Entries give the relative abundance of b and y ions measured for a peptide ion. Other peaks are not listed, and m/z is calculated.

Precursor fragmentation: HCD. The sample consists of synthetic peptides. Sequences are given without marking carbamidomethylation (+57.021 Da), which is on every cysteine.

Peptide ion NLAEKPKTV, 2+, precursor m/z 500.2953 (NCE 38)
118.086 6 y1
219.134 20 y2
228.134 46 b2
299.171 17 b3
347.229 11 y3
386.732 6 y7++
428.214 2 b4
443.274 5 y8++
444.282 100 y4
572.377 28 y5
701.419 18 y6
772.456 56 y7
885.540 4 y8

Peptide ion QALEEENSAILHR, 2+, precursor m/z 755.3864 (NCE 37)
175.119 100 y1
200.103 71 b2
312.178 58 y2
313.187 52 b3
425.262 68 y3
442.230 4 b4
538.346 34 y4
609.383 37 y5
696.415 50 y6
810.458 84 y7
939.501 77 y8
1068.543 98 y9
1197.586 87 y10
1198.595 48 b11
1310.670 61 y11
1381.707 13 y12

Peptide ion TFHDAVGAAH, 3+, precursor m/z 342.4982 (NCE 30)
149.579 1 y3++
156.077 100 y1
178.090 2 y4++
227.114 35 y2
251.108 6 b4++
286.627 1 b5++
298.151 8 y3
355.172 50 y4
386.182 10 b3
389.186 5 y8++
454.241 4 y5
501.209 28 b4
525.278 2 y6
572.246 13 b5
640.305 4 y7

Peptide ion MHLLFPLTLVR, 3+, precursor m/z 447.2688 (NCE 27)
175.119 11 y1
244.663 3 y4++
269.107 15 b2
274.187 15 y2
349.732 13 y6++
370.202 9 b6++
382.191 22 b3
387.271 20 y3
488.319 100 y4
495.275 21 b4
601.403 24 y5
642.343 80 b5
698.456 17 y6
739.396 3 b6
852.480 5 b7